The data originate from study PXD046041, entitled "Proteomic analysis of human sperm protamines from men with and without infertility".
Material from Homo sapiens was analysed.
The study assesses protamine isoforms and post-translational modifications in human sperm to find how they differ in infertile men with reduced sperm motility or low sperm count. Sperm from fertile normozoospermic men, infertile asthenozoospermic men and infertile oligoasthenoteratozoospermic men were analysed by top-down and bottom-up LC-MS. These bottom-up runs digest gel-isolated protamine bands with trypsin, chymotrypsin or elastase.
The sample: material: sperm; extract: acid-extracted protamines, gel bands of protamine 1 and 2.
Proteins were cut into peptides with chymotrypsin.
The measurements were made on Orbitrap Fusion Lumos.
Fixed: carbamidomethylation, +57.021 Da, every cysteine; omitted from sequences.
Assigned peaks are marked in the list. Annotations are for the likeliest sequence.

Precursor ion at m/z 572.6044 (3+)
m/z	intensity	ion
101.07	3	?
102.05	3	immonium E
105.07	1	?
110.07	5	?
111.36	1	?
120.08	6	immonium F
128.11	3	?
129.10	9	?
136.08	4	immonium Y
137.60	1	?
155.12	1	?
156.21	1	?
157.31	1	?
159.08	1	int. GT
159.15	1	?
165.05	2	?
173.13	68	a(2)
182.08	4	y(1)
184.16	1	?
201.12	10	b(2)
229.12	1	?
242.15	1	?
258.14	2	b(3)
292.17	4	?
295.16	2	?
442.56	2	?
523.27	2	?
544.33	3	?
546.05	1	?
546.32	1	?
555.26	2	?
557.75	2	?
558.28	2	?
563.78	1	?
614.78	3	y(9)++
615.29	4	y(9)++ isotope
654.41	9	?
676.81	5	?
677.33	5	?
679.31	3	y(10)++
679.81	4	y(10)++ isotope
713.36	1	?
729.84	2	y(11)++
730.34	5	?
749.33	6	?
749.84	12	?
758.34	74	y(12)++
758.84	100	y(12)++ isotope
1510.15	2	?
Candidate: SIGTENTEENRRFY (confidence 90%)
Theoretical neutral mass: 1714.7911 Da
Mass error: +0.2 ppm
Cleavages seen: 5 of 13
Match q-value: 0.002
Protein match: Fructose-bisphosphate aldolase A (ALDOA, P04075)
Residues: 46-59
Organism: Homo sapiens
Observed mass: 1714.791 Da
Cleavage: one end was not made by the enzyme
Stretches of unproven order: S1-I2, N6-F13